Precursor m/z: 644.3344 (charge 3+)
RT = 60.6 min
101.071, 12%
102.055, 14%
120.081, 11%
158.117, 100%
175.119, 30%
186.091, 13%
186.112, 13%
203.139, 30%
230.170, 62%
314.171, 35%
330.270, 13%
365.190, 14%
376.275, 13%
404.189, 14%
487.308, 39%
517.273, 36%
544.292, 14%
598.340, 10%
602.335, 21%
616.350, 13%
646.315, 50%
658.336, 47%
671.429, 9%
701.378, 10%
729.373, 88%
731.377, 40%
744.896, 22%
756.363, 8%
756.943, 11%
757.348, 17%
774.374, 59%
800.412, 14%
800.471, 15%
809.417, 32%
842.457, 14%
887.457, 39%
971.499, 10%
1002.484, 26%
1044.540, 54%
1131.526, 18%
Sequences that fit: {"(tmt)-LQEK(lac)EDLQELNDR": 0.75}
Precursor neutral mass: 1929.981 Da
Labelled peaks: [(175.12, "y1+"), (404.19, "y3+"), (517.27, "y4+"), (646.32, "y5+"), (774.37, "y6+"), (887.46, "y7+"), (1002.48, "y8+"), (1131.53, "y9+"), (800.47, "b4+"), (1044.54, "b6+"), (756.36, "y6-H2O+"), (757.35, "y6-NH3+"), (101.07, "imm Q"), (102.06, "imm E"), (230.17, "cleaved tag")]

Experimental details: Origin (species): Mus musculus. Tissue proteins extracted, trypsin digested, TMT 10-plex labeled and pooled; acetyl-lysine immunoaffinity enrichment, then TiO2 phosphopeptide enrichment of flow-through; 2D nanoLC-MS/MS on Dionex UltiMate 3000 with Orbitrap Fusion Lumos, MS2 quantification. The sample: strain: C57BL/6J; material: quadriceps muscle; extract: TiO2 phosphopeptide enrichment (acetyl-lysine flow-through); sex: female; mixed groups: young, aged, aged + Corylin, pooled reference. The protease here was trypsin. Instrument = Orbitrap Fusion Lumos.